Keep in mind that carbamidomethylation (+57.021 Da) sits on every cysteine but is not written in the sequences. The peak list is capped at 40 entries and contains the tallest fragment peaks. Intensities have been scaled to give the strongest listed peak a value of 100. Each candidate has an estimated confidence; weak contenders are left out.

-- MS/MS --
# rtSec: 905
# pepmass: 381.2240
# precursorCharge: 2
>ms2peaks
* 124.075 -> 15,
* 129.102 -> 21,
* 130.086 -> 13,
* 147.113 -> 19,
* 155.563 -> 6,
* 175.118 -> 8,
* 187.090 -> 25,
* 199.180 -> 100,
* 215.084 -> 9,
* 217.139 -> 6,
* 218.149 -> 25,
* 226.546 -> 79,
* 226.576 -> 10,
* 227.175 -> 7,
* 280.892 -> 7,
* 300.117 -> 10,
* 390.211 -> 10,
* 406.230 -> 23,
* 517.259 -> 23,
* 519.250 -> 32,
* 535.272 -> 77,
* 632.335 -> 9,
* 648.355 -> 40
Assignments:
ion	m/z
y1+	147.113
y2+	218.149
y4+	406.230
y5+	535.272
y6+	648.355
b2+	227.175
y1-H2O+	129.102
y1-NH3+	130.086
y5-H2O+	517.259
a2+	199.180
Sequence: LIESTAK [very strong, 99%]
Modifications: none; Molecular formula: C33H60N8O12; Mass error: +0.5 ppm; Matched intensity: 61%; Bond coverage: 5 of 6; Protein match: Serine protease, subtilisin family (SAMN02745226_01890, A0A1M7TDR3); Location: 440-446

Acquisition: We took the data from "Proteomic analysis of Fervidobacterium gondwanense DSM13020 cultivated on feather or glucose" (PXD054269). Sample: Fervidobacterium gondwanense DSM 13020. The study asks which enzymes thermophilic Fervidobacterium strains use to degrade feather keratin, comparing cells grown on chicken feather or glucose as sole carbon source. This dataset covers the non-keratinolytic strain F. gondwanense DSM 13020, used as a negative control, with both cellular proteome and exoproteome analysed by label-free shotgun proteomics. Sample details: strain: DSM 13020; genome: CP126501. Proteolysis: trypsin. Run on Orbitrap Exploris 480.